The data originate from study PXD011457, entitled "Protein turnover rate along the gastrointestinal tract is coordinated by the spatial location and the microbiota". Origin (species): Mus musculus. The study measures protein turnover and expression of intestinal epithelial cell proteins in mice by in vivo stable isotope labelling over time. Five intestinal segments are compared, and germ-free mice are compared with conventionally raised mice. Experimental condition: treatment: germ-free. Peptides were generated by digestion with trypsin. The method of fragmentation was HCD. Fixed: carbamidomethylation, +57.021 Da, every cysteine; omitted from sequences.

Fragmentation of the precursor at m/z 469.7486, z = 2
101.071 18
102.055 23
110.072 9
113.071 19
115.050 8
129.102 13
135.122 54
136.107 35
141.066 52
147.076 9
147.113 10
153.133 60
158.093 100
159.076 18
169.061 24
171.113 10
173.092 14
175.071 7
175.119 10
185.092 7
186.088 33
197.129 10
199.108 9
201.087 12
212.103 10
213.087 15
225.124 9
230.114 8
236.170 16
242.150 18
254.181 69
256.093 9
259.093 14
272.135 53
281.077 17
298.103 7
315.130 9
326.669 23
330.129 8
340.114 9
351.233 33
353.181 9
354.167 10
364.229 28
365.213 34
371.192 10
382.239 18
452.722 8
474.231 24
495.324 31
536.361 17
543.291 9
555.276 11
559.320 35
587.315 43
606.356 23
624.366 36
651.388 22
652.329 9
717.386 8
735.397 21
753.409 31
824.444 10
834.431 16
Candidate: NAEELQTK[+6.0201]
ID confidence: 99%
Mods: a heavy SILAC label on K8
Bond coverage: 7 of 7
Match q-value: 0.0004
From protein: Apolipoprotein A-IV (Apoa4, P06728)
Protein's organism: Mus musculus
Observed mass: 937.483 Da
Residues the ladder does not order: none
Fragment ions:
101.071 18 Q immonium
102.055 23 E immonium
110.072 9 ?
113.071 19 ?
115.050 8 ?
129.102 13 ?
135.122 54 y1-H2O
136.107 35 y1-NH3
141.066 52 ?
147.076 9 ?
147.113 10 ?
153.133 60 y1
158.093 100 a2
159.076 18 ?
169.061 24 b2-NH3
171.113 10 ?
173.092 14 int. AE-CO
175.071 7 ?
175.119 10 ?
185.092 7 ?
186.088 33 b2
197.129 10 ?
199.108 9 ?
201.087 12 int. AE
212.103 10 int. QT-H2O
213.087 15 ?
225.124 9 ?
230.114 8 int. QT
236.170 16 y2-H2O
242.150 18 int. LQ
254.181 69 y2
256.093 9 ?
259.093 14 int. EE
272.135 53 ?
281.077 17 ?
298.103 7 b3-NH3
315.130 9 b3
326.669 23 ?
330.129 8 int. AEE
340.114 9 ?
351.233 33 ?
353.181 9 int. ELQ-H2O
354.167 10 ?
364.229 28 y3-H2O
365.213 34 y3-NH3
371.192 10 int. ELQ
382.239 18 y3
452.722 8 ?
474.231 24 ?
495.324 31 y4
536.361 17 ?
543.291 9 ?
555.276 11 ?
559.320 35 ?
587.315 43 ?
606.356 23 y5-H2O
624.366 36 y5
651.388 22 ?
652.329 9 ?
717.386 8 ?
735.397 21 y6-H2O
753.409 31 y6
824.444 10 y7
834.431 16 ?